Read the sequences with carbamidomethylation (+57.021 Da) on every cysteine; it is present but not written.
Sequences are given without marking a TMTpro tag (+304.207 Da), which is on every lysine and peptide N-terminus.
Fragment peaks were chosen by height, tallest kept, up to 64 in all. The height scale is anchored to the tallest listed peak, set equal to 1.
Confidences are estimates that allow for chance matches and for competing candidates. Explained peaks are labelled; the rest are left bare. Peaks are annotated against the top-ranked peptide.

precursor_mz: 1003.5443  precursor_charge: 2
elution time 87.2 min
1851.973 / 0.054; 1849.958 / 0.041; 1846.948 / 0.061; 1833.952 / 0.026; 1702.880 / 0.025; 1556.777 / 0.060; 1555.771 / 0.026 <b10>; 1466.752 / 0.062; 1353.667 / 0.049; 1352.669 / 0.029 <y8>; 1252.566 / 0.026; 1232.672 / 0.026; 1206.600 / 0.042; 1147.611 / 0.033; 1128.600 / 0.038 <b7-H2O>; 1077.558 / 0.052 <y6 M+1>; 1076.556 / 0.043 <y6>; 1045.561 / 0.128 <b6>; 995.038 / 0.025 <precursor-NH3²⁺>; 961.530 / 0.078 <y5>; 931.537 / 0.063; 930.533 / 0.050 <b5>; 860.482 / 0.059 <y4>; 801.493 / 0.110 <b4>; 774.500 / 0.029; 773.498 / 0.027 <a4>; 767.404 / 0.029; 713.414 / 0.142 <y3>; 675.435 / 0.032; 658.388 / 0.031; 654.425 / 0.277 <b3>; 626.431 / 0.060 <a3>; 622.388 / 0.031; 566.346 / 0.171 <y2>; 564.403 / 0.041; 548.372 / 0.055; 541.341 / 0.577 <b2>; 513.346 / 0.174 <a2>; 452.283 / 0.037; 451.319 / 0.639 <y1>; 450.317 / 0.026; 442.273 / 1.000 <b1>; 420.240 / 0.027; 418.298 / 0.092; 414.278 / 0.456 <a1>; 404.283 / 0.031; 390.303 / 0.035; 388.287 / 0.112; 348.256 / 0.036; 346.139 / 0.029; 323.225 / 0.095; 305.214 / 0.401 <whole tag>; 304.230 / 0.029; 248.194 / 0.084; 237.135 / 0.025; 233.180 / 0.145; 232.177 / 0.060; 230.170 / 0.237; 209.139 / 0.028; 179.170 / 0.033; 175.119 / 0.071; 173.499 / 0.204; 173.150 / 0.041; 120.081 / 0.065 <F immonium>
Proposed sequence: HVLFEDTFFDK
Confidence: 99%
Also possible: none close
Formula: C83[13C]14H142N16[15N]4O25
Share of listed intensity explained: 67%
Backbone bonds with an ion: 10 of 10
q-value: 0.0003
Source protein: Synaptic vesicle glycoprotein 2B (Sv2b, Q63564)
Taxon: Rattus norvegicus
Order not fixed by the main ion series: none

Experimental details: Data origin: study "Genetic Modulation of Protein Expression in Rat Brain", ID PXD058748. The material is from Rattus norvegicus. Sample conditions: material: whole brain. The proteins had been digested by trypsin. Instrument and fragmentation method: Orbitrap Fusion, HCD.